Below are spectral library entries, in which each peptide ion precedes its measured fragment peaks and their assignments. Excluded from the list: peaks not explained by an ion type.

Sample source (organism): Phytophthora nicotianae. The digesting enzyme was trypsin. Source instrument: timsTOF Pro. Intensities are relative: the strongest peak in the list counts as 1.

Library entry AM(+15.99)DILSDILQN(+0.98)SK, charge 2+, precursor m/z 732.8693
BEGIN PEAKS
pk 263.0690 0.02 "int M(+15.99)D"
pk 334.1080 0.23 "b_3"
pk 342.2010 0.02 "int DIL"
pk 349.1740 0.10 "y_3"
pk 376.1570 0.05 "int M(+15.99)DI"
pk 419.1990 0.29 "a_4"
pk 429.2360 0.02 "int DILS"
pk 447.1910 0.24 "b_4"
pk 477.2350 0.11 "y_4"
pk 489.2370 0.05 "int M(+15.99)DIL"
pk 496.2800 0.02 "b_5-CH4SO"
pk 532.2820 0.05 "a_5"
pk 560.2830 0.12 "b_5"
pk 590.3160 0.20 "y_5"
pk 619.3100 0.02 "a_6"
pk 629.2920 0.02 "b_6-H2O"
pk 647.3080 0.07 "b_6"
pk 697.3450 0.06 "y_12^2"
pk 703.4060 0.09 "y_6"
pk 762.3370 0.10 "b_7"
pk 811.4250 0.02 "b_8-CH4SO"
pk 818.4280 0.19 "y_7"
pk 875.4210 0.13 "b_8"
pk 887.4480 0.06 "y_8-H2O"
pk 905.4620 0.94 "y_8"
pk 924.5070 0.02 "b_9-CH4SO"
pk 988.5050 0.10 "b_9"
pk 1000.5360 0.03 "y_9-H2O"
pk 1018.5450 1.00 "y_9"
pk 1116.5649 0.05 "b_10"
pk 1131.6290 0.09 "y_10"
pk 1231.5900 0.03 "b_11"
pk 1246.6620 0.44 "y_11"
pk 1464.7300 0.57 "precursor"
END PEAKS
ID confidence: confident

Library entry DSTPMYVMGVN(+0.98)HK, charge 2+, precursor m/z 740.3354
BEGIN PEAKS
pk 286.1050 0.14 "b_3-H2O"
pk 383.1620 0.05 "b_4-H2O"
pk 399.1990 0.05 "y_3"
pk 630.3090 0.09 "y_11-H2O^2"
pk 686.3420 0.13 "y_6"
pk 731.3230 0.08 "precursor-H2O^2"
pk 785.4000 0.06 "y_7"
pk 948.4710 0.07 "y_8"
pk 1079.5040 0.06 "y_9"
pk 1176.5560 1.00 "y_10"
pk 1277.6219 0.19 "y_11"
END PEAKS
ID confidence: probable